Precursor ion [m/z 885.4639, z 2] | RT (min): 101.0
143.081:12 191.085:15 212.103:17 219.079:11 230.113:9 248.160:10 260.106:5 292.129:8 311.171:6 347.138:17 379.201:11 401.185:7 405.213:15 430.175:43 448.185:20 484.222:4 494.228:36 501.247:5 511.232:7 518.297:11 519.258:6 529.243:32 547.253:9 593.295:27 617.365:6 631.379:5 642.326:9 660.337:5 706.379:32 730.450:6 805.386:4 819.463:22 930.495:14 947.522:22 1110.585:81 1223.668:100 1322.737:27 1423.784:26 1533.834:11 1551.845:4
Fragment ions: y2 +TK at 248.160 | y3 +M at 379.201 | y4 +D at 494.228 | y5 +V at 593.295 | y6 +L at 706.379 | y7 +I at 819.463 | y8 +Q at 947.522 | y9 +Y at 1110.585 | y10 +L at 1223.668 | y11 +V at 1322.737 | y12 +T at 1423.784 | y13 +Q at 1551.845 | b2 +SM at 219.079 | b3 +Q at 347.138 | b4 +T at 448.185 | b5 +V at 547.253 | b6 +L at 660.337 | y8-NH3 at 930.495 | y13-H2O at 1533.834 | b4-H2O at 430.175 | b5-H2O at 529.243 | b6-H2O at 642.326 | b7-H2O at 805.386 | a2 at 191.085 | a5 at 519.258 | internal QT-H2O at 212.103 | internal QT at 230.113 | internal MQ at 260.106 | internal YQ at 292.129 | internal LYQ at 405.213 | internal LYQI at 518.297
Putative IDs:
* SMQTVLYQILVDMTK - 99%
Modifications: none
Chemical formula: C78H132N18O24S2
Monoisotopic mass: 1768.9103 Da
Bond coverage: 12 of 14
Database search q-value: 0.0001
Order not fixed by the main ion series: S1-M2, T14-K15

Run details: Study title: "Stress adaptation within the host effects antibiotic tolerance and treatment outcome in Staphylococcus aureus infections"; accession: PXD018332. Sample origin: Staphylococcus aureus. Insoluble protein fraction digested with trypsin by microwave-assisted digestion (60°C, 30 min), dried, dissolved in 0.1% formic acid; nanoAcquity UPLC coupled to Q Exactive, HCD fragmentation. The sample: extract: insoluble protein fraction, trypsin digest. Peptides were generated by digestion with trypsin. Measurements were performed with Q Exactive as the instrument.